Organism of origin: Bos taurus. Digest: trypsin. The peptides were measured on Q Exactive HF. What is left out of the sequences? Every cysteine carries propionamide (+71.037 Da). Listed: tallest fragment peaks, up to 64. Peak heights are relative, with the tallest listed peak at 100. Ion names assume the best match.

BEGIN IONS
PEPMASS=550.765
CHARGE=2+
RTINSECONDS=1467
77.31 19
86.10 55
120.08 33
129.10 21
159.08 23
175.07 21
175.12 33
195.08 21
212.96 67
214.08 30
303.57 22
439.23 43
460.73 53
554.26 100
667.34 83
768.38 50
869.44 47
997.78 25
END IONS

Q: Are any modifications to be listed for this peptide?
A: No modifications to list.

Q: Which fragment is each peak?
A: 175.12 -> y1+ +R, 439.23 -> y3+ +TY, 554.26 -> y4+ +D, 667.34 -> y5+ +L, 768.38 -> y6+ +T, 869.44 -> y7+ +T, 214.08 -> b3-H2O+, 175.07 -> internal SS, 86.10 -> imm L/I

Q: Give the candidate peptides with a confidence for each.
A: GSSTTLDTYR (confidence 0.99)

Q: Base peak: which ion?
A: What appears at m/z 554.26 is y4+, namely the last 4 residues (DTYR), charge 1+.

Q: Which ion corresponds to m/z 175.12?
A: What appears at m/z 175.12 is y1+, namely the last residue (R), charge 1+.

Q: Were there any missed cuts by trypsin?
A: No, none.

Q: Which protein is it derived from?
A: Guanidino acid hydrolase, mitochondrial (AGMAT, A0A3Q1N858), residues 235 to 244.